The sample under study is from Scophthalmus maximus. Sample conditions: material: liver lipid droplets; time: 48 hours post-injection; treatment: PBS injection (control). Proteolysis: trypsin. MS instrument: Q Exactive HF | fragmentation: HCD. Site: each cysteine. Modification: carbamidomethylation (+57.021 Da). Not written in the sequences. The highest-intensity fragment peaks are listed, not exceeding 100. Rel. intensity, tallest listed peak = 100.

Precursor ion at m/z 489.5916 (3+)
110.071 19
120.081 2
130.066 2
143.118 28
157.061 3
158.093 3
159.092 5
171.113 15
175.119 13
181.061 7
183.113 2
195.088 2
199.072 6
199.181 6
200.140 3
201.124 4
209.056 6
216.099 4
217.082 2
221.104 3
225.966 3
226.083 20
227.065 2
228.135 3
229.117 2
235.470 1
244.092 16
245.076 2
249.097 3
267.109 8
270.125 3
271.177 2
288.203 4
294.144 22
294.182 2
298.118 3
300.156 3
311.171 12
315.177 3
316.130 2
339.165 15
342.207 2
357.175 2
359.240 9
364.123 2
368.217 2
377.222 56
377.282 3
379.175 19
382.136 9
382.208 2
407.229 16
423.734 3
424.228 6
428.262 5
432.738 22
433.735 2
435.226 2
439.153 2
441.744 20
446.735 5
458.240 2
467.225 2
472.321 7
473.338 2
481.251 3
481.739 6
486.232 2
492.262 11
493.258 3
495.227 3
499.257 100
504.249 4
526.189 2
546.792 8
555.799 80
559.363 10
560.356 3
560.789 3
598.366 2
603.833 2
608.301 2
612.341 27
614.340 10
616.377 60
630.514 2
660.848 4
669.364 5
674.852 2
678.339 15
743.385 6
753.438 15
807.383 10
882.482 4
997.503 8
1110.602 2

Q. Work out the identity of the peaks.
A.
175.12,y1 +R
288.20,y2 +L
359.24,y3 +A
472.32,y4 +I
559.36,y5 +S
616.38,y6 +G
753.44,y7 +H
377.22,y7++
882.48,y8 +E
441.74,y8++
997.50,y9 +D
499.26,y9++
1110.60,y10 +L
555.80,y10++
612.34,y11++ +L
669.36,y12++ +N
244.09,b2 +EN
357.18,b3 +L
158.09,y1-NH3
271.18,y2-NH3
598.37,y6-H2O
368.22,y7-H2O++
432.74,y8-H2O++
546.79,y10-H2O++
603.83,y11-NH3++
660.85,y12-NH3++
226.08,b2-H2O
227.07,b2-NH3
339.17,b3-H2O
216.10,a2
183.11,internal SI-H2O
195.09,internal HG
200.14,internal NL-CO
201.12,internal SI
217.08,internal DE-CO
228.14,internal NL
229.12,internal LD
245.08,internal DE
249.10,internal EH-H2O
267.11,internal EH
364.12,internal DEH-H2O
382.14,internal DEH
110.07,immonium H

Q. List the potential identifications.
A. ENLLDEHGSIALR (0.99)
Another precursor seems to contribute: GLEWIGM(ox)R, 2+, precursor 489.25. Ions: b2 171.11, b3 300.16, y3 379.18, b4 486.23, y4 492.26, y5 678.34, y6 807.38